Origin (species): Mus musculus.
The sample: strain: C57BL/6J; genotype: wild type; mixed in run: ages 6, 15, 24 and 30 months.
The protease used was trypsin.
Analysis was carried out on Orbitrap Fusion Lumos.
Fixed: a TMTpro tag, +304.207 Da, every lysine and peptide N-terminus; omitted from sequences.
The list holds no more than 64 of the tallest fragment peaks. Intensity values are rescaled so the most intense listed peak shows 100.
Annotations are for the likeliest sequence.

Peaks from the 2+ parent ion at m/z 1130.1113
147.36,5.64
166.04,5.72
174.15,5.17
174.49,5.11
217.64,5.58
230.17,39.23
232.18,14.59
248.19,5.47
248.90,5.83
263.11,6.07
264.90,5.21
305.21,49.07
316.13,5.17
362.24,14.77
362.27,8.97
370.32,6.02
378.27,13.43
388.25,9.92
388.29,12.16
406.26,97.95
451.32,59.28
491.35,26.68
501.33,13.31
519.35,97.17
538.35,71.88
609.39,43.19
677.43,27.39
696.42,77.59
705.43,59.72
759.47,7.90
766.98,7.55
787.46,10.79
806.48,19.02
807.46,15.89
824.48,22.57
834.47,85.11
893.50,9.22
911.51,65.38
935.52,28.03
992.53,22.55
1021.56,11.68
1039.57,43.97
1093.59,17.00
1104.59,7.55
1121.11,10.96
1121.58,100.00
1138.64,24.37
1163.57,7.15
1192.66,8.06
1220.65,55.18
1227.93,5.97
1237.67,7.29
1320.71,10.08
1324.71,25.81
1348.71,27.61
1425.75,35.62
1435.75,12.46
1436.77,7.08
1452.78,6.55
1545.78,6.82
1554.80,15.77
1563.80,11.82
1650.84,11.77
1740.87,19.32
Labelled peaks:
451.32  y1 +K
538.35  y2 +S
609.39  y3 +A
696.42  y4 +S
824.48  y5 +Q
911.51  y6 +S
1039.57  y7 +Q
1138.64  y8 +V
1324.71  y10 +GE
1425.75  y11 +T
1554.80  y12 +E
1740.87  y13 +W
406.26  b1 +T
519.35  b2 +L
705.43  b3 +W
834.47  b4 +E
935.52  b5 +T
992.53  b6 +G
1121.58  b7 +E
1220.65  b8 +V
1348.71  b9 +Q
1435.75  b10 +S
1563.80  b11 +Q
1650.84  b12 +S
806.48  y5-H2O
807.46  y5-NH3
893.50  y6-H2O
1021.56  y7-H2O
501.33  b2-H2O
1545.78  b11-H2O
378.27  a1
491.35  a2
677.43  a3
1093.59  a7
1192.66  a8
1320.71  a9
1121.11  parent-H2O 2+
316.13  WE internal
305.21  whole tag
Suggested sequence: TLWETGEVQSQSASK (prob. 99%)
PTMs: only the fixed ones; Formula: C86[13C]14H161N21[15N]4O33; Monoisotopic mass: 2258.2040 Da; Mass error: +1.8 ppm; Intensity explained: 86%; Bond coverage: 14 of 14; Protein: Lymphocyte-specific protein 1 (Lsp1, P19973); Protein's organism: Mus musculus; Order not fixed by the main ion series: none